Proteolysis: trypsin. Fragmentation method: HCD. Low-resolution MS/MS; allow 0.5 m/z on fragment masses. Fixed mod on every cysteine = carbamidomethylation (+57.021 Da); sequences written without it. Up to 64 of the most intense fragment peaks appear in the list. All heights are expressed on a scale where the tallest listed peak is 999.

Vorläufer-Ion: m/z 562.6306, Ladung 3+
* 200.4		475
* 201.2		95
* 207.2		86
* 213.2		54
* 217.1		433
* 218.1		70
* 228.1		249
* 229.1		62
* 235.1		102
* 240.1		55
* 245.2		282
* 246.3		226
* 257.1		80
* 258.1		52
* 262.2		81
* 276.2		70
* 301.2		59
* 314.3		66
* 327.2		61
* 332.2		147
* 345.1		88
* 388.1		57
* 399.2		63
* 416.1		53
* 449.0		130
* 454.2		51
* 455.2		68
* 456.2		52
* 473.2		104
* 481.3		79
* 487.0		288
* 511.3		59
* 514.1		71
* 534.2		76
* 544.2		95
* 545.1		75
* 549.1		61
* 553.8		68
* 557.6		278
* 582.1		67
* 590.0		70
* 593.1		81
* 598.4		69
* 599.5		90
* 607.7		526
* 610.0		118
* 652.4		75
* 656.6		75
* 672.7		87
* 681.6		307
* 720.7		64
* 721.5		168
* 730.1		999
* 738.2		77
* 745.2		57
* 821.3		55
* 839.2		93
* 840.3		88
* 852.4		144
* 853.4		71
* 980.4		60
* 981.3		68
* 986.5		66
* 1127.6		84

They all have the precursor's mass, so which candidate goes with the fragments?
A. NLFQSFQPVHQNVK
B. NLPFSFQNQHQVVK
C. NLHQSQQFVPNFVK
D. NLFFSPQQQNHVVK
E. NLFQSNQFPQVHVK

B, NLPFSFQNQHQVVK. Tally of matched b and y ions: 9 for A, 13 for B, 6 for C, 8 for D and 8 for E.

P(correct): 0.99
Ions assigned: 200.4 -> a(2), 228.1 -> b(2), 327.2 -> y(3)-18, 345.1 -> y(3), 454.2 -> b(4)-18, 473.2 -> y(4), 487.0 -> y(12)^3, 607.7 -> y(10)^2 or b(10)^2, 681.6 -> y(11)^2, 730.1 -> y(12)^2, 738.2 -> y(6), 852.4 -> y(7), 853.4 -> y(7)+i, 980.4 -> y(8), 1127.6 -> y(9)